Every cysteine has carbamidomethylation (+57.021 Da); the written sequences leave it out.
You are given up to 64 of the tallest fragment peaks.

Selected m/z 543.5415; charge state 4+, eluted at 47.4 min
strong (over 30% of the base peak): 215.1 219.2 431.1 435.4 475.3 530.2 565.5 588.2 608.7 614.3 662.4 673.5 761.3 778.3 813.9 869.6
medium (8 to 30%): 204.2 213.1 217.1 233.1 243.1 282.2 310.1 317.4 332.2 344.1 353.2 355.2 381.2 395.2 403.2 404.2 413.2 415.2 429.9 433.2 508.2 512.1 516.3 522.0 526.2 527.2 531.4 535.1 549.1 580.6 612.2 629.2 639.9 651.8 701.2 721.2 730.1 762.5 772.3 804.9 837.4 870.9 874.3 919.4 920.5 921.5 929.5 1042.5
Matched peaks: 204.2: y2 +GK | 530.2: y5 +PTQ | 629.2: y6 +V | 721.2: y12++ | 778.3: y13++ +N | 813.9: y14++ +A | 219.2: b2 +AF | 217.1: y4++ or b4++ | 332.2: y3 or b3 | 415.2: b4-H2O or y4-H2O | 433.2: y4 or b4 | 580.6: y15+++ or b15+++ | 614.3: y16+++ or b16+++ | 920.5: y16++ or b16++ | 531.4: y5 isotope
Peptide candidates:
- AFITIANYFNHHIVPTQGK, high
Mods: none
Theoretical neutral mass: 2170.1324 Da
Matched intensity: 28%
From protein: Uncharacterized protein YybH (yybH, P37496)
Protein positions: 51-69
Species: Bacillus subtilis

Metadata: The sample derives from Bacillus subtilis subsp. subtilis NCIB 3610 = ATCC 6051 = DSM 10. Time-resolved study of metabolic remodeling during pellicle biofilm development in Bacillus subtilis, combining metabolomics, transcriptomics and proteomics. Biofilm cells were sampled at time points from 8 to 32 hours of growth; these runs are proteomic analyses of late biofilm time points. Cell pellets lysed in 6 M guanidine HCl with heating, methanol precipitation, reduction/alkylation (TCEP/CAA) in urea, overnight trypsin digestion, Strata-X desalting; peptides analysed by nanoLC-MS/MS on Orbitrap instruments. Sample details: strain: NCIB 3610; material: pellicle biofilm cells; time: 28 h. The peptides come from proteins digested with trypsin. Precursor fragmentation: HCD. Fragment m/z values are accurate only to about 0.5.